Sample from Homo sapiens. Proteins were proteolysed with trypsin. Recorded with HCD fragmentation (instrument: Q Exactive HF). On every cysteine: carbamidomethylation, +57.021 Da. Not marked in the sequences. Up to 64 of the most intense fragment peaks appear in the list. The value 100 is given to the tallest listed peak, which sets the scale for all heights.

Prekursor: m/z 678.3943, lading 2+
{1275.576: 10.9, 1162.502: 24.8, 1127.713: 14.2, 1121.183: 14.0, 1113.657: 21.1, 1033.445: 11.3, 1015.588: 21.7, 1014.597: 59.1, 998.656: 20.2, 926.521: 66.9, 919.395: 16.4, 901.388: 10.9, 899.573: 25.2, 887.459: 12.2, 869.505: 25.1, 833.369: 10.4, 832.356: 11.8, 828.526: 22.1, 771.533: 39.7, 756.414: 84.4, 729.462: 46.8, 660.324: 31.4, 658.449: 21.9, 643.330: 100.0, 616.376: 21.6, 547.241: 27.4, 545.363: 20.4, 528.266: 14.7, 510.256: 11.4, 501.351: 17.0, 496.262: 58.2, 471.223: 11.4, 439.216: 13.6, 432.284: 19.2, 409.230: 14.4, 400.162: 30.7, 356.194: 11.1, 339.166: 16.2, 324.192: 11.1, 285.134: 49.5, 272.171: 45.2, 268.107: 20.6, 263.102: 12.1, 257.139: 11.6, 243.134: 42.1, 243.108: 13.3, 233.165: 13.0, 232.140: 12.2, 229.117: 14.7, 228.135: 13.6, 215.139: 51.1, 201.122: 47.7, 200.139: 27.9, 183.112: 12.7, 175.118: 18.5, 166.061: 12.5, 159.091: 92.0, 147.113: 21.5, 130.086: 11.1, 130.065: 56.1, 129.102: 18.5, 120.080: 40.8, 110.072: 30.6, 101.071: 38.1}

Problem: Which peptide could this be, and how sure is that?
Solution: ELVDAVLDVVRK
Est. probability: 99%

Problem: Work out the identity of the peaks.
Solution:
129.102: y1-18
130.086: y1-17
147.113: y1
215.139: a2
243.134: b2
324.192: b3-18
439.216: b4-18
501.351: y4
510.256: b5-18
528.266: b5
616.376: y5
729.462: y6
828.526: y7
899.573: y8
1014.597: y9
1113.657: y10

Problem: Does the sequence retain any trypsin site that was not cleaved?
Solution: n = 1; after R11.

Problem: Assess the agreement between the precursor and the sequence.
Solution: The calculated m/z is 678.3983, so the error is -5.9 ppm.

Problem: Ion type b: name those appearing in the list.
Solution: b2 and b5.